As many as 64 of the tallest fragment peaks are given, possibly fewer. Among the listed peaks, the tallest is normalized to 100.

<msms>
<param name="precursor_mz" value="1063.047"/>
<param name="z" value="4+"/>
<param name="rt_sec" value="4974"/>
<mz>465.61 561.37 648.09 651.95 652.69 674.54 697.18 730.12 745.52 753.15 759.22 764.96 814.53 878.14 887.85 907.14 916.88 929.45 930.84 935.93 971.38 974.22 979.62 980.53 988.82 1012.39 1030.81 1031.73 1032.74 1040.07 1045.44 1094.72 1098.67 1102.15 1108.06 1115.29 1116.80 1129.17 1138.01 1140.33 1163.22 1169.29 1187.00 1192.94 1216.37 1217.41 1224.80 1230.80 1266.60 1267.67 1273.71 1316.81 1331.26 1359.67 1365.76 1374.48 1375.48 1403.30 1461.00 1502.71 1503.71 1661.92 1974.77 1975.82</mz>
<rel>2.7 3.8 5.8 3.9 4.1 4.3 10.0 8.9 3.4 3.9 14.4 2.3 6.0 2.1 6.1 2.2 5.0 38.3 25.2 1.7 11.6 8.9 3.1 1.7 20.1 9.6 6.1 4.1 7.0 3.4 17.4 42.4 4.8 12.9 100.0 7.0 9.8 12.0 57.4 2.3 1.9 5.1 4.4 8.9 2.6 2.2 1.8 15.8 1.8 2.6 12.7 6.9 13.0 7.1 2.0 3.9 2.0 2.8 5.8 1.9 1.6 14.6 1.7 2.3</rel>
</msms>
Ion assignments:
561.37 → y4
929.45 → y8
1502.71 → y14
1975.82 → y18
988.82 → y18^2
651.95 → b6^2
878.14 → b12^2
971.38 → b14^2 +GE
1138.01 → b17^2 +FVS
759.22 → b17^3
1374.48 → b21^2
974.22 → b23^3 +GD
1108.06 → b27^3
1230.80 → b31^3
1273.71 → b32^3 +E
930.84 → y17-H2O^2
979.62 → y18-H2O^2
1102.15 → y30^3 or b27-NH3^3
1192.94 → b30^3 or y33^3
1503.71 → y14 isotope
ID: (tmt)-K(tmt)SATVK(tmt)PGAVGAGEFVSPC(cam)ESGDNTGEPSALEEQR (prob. 99%)
PTMs: a TMT 6/10/11-plex tag on the N-terminus, a TMT 6/10/11-plex tag on K1, a TMT 6/10/11-plex tag on K6 and carbamidomethylation on C19
Source protein: TP53-binding protein 1 (TP53BP1, Q12888)
Position in protein: 1685-1719
Organism: Homo sapiens
Measured neutral mass: 4248.159 Da

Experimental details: Organism(s): Homo sapiens. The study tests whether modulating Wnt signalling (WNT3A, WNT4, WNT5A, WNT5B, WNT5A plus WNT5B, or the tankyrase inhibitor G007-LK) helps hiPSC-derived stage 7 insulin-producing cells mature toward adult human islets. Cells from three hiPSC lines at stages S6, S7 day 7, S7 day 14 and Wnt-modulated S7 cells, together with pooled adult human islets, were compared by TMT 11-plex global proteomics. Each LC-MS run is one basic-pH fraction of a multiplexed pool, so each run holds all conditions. Sample details: run type: fraction series; material: hiPSC-derived pancreatic endocrine cells and adult pancreatic islets (mixed in TMT pool); extract: basic pH reversed-phase peptide fraction. Protease: trypsin. How were the spectra acquired? On Orbitrap Fusion, using CID. Expect fragment mass errors of up to 0.5 m/z.